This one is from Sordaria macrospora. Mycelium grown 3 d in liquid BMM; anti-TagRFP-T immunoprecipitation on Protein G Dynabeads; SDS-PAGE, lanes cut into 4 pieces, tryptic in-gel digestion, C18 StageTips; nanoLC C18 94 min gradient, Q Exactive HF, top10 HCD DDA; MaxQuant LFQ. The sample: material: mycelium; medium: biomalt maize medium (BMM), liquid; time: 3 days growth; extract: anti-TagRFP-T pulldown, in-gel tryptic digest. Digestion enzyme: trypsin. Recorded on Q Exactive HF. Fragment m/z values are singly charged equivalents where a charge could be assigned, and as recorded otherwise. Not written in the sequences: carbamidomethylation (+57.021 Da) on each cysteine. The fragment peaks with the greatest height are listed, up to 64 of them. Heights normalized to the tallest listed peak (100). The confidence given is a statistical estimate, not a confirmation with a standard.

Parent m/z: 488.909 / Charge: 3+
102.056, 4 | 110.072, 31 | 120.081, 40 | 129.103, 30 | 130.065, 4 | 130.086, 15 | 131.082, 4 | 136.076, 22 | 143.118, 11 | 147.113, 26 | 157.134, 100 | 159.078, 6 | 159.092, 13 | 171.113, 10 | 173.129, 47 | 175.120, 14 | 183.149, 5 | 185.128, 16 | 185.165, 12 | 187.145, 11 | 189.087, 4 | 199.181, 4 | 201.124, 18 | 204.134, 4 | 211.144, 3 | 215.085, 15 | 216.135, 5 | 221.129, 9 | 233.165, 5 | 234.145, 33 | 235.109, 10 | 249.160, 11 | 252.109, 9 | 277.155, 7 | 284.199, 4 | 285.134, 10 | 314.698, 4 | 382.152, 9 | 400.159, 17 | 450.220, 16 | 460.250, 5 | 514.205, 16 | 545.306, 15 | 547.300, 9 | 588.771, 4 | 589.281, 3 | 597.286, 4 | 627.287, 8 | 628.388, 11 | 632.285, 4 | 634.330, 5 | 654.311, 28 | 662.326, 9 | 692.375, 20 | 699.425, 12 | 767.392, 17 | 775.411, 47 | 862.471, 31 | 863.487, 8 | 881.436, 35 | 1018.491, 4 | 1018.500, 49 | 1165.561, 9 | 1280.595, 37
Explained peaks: y1 +K = 147.11 | y2 +S = 234.15 | y4 +SE = 450.22 | y5 +F = 597.29 | y6 +G = 654.31 | y7 +L = 767.39 | y8 +N = 881.44 | y9 +H = 1018.49 | y10 +F = 1165.56 | y11 +D = 1280.60 | b2 +AI = 185.13 | y1-H2O = 129.10 | y1-NH3 = 130.09 | y2-H2O = 216.14 | y11-NH3++ = 632.29 | a2 = 157.13 | internal LG-CO = 143.12 | internal LG = 171.11 | internal FS = 235.11 | internal HN = 252.11 | internal FH = 285.13 | internal DFH = 400.16 | internal DFHN = 514.21 | E immonium = 102.06 | H immonium = 110.07 | F immonium = 120.08
Top candidate: AIDFHNLGFSESK, probability 0.99
Formula: C66H97N17O21
Monoisotopic mass: 1463.7045 Da
Cleavages seen: 10 of 12
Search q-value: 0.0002
From protein: Pyrimidine-specific carbamoyl phosphate synthase-aspartate carbamoyl transferase (SMACR_00930, A0A8S8ZWV7)
Position in protein: 828-840
Taxon: Sordaria macrospora
Order not shown by the fragments: A1-I2, S10-E11